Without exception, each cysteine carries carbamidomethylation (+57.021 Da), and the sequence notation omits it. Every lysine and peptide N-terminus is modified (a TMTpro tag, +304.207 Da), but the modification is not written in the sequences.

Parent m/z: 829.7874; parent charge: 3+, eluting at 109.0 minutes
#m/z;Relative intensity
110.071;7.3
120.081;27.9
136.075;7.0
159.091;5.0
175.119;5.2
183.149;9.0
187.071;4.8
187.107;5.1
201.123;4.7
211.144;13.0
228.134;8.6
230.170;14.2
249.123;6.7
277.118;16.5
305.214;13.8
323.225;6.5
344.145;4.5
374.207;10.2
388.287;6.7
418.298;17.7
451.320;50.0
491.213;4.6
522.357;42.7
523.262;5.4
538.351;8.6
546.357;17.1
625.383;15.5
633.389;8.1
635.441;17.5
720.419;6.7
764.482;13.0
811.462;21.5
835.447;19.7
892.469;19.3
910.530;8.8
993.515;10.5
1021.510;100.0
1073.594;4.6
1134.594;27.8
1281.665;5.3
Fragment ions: 1021.510 -> b7+, 451.320 -> y1+, 522.357 -> y2+, 120.081 -> Imm-F, 1134.594 -> b8+, 835.447 -> b5+, 892.469 -> b6+, 418.298 -> b1+, 635.441 -> y3+, 546.357 -> b2+, 277.118 -> internal FE, 305.214 -> whole tag, 764.482 -> y4+, 993.515 -> a7+, 633.389 -> b3+, 720.419 -> b4+, 249.123 -> internal FE-CO, 1281.665 -> b9+, 187.071 -> internal GE, 491.213 -> internal FEVD, 344.145 -> internal EVD
Assignment: LQSSDGEIFEVDVEIAK (prob. 0.99)
Modified residues: only the fixed ones
Molecular formula: C98[13C]14H181N21[15N]4O37
Calculated mass: 2486.3401 Da
Precursor mass error: +0.1 ppm
Matched intensity: 72%
Protein match: S-phase kinase-associated protein 1 (Skp1, Q9WTX5)
Organism: Mus musculus
Observed mass: 2486.340 Da

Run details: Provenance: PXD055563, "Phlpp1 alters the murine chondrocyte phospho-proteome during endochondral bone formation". Taxon: Mus musculus. Recorded for this sample: material: chondrocytes; extract: total protein (unenriched); fraction: 08. Protease: trypsin. Spectra were acquired on Orbitrap Fusion Lumos.